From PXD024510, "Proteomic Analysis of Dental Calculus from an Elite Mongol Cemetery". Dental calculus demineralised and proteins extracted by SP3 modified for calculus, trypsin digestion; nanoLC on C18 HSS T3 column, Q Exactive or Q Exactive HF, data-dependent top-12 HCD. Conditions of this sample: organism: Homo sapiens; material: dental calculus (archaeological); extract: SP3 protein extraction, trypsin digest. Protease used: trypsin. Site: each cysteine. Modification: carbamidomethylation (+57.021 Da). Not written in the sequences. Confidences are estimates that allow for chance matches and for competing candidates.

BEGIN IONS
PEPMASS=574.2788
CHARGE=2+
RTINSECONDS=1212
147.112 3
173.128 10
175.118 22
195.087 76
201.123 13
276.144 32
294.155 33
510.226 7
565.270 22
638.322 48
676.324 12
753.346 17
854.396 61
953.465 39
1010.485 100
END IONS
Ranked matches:
1. HGVTDFTASGR, 0.99
Modified residues: none | Chemical formula: C48H74N16O17 | Monoisotopic mass: 1146.5418 Da | Precursor neutral mass: 1146.543 Da
Explained peaks: 173.128 internal VT-CO; 175.118 y1; 195.087 b2; 201.123 internal VT; 276.144 b3-H2O; 294.155 b3; 510.226 b5; 565.270 p-H2O²⁺; 638.322 y6; 753.346 y7; 854.396 y8; 953.465 y9; 1010.485 y10